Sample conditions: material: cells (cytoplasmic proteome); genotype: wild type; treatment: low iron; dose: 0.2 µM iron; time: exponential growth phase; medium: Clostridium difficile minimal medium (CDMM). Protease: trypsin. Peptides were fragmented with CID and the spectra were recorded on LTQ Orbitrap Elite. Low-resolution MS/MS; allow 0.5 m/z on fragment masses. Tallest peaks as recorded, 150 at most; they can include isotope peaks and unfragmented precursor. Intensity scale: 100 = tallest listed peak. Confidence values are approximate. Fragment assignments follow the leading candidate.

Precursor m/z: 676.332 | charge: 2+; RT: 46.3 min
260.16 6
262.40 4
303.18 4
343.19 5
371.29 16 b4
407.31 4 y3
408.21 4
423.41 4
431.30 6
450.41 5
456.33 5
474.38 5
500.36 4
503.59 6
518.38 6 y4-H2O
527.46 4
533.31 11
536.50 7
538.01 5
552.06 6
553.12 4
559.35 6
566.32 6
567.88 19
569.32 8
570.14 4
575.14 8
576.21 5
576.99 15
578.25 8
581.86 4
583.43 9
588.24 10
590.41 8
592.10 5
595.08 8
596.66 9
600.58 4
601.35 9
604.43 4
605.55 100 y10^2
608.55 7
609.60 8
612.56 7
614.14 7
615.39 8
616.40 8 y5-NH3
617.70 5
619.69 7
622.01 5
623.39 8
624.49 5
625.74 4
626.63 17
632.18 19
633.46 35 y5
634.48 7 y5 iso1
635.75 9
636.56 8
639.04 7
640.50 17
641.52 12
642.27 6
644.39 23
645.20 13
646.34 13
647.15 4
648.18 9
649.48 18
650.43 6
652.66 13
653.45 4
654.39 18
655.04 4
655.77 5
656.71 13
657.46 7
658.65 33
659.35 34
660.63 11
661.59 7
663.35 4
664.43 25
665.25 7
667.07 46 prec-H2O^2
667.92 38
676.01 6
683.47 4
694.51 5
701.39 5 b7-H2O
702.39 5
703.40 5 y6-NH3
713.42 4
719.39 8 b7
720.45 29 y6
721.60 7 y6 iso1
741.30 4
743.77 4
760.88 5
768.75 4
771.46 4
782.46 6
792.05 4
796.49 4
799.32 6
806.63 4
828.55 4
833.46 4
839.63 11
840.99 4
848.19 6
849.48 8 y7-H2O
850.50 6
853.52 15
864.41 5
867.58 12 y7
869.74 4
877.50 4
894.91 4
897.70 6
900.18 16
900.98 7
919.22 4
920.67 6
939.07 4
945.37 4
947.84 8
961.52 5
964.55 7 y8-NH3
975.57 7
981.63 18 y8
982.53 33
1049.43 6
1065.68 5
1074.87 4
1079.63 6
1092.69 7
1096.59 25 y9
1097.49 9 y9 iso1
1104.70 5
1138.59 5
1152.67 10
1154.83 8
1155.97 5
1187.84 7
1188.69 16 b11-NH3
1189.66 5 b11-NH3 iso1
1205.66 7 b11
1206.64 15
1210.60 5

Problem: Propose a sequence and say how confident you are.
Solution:
1. AALDNM[Oxidation]SPEFIK (near certain)

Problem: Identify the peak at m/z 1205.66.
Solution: The ion b11 accounts for m/z 1205.66: the first 11 residues (AALDNMSPEFI), charge 1+.

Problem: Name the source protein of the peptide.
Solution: SDR family oxidoreductase (KRQ00_003971, A0A9P3YTL9), residues 195 to 206; it is shared, with other genes numbering 2.